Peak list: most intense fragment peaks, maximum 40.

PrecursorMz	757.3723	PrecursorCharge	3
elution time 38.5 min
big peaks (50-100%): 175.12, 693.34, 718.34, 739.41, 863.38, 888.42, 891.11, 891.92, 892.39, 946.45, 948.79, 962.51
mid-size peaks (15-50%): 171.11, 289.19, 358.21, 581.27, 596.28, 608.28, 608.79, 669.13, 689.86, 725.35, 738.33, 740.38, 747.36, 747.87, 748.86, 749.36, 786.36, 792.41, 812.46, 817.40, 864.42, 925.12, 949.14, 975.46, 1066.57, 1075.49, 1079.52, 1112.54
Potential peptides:
1. AVATGKM[Oxidation]DENQFVAVTSTN[Deamidated]AAK | probable
Formula: C95H156N26O36S; Theoretical neutral mass: 2269.0896 Da; Precursor error: +2.4 ppm; Matched intensity: 20%; Bonds covered: 6 of 21; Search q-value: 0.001; Residues whose order the peaks leave open: A1-V2, A3-Q11, V13-A14, T16-N19, A20-K22
Peak assignments: 171.11 b2; 289.19 y3; 581.27 b11^2; 693.34 y7; 792.41 y8; 863.38 y16-NH3^2; 962.51 y10

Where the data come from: The study covers Homo sapiens and Mus musculus. Recorded for this sample: strain: hiPSC-derived induced neurons; material: induced neurons; time: 3 weeks; extract: postsynaptic density fraction. The digestion used trypsin. Measured on Q Exactive (HCD).